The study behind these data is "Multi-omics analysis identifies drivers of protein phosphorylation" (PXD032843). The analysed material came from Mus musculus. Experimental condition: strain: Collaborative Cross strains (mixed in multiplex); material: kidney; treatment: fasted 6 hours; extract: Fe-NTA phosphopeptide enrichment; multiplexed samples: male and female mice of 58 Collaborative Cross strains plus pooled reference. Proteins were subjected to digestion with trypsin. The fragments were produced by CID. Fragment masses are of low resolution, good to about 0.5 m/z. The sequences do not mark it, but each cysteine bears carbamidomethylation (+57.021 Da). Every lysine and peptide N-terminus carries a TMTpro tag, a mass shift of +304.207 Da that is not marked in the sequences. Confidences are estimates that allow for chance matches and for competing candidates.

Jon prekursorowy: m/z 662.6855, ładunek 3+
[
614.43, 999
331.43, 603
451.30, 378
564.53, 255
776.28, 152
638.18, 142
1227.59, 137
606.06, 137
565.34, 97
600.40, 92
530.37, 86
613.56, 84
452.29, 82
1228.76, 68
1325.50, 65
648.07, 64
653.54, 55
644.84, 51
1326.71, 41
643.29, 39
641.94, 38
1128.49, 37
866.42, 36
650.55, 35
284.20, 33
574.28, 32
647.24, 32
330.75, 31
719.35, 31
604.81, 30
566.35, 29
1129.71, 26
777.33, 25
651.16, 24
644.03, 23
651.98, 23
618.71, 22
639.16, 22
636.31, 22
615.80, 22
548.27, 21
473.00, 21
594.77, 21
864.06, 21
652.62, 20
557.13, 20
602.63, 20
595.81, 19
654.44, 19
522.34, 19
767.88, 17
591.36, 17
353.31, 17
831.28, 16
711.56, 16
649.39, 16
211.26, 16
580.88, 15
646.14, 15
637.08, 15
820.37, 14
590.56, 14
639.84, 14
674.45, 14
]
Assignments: 451.30 (y_1 +K), 331.43 (y_3^2 +PL), 606.06 (y_8^2), 776.28 (b_4), 530.37 (b_7^2 +PAD), 613.56 (b_8^2 +S(ph)), 1325.50 (b_9 +V), 643.29 (y_3-H2O), 548.27 (y_7-H2O^2), 1128.49 (b_8-H3PO4), 604.81 (b_8-H2O^2), 1227.59 (b_9-H3PO4), 719.35 (b_11-H3PO4^2), 564.53 (y_2 or b_8-H3PO4^2), 452.29 (y_1 iso1), 777.33 (b_4 iso1), 1228.76 (b_9-H3PO4 iso1)
Rank 1: DLDQPADS(ph)VPLK (99%)
Modified residues: phosphorylation on S8 | Precursor mass error: -1.1 ppm | Intensity explained: 48% | Bond coverage: 5 of 11 | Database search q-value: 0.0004 | Source protein: Cadherin-16 (Cdh16, O88338) | Precursor neutral mass: 1985.035 Da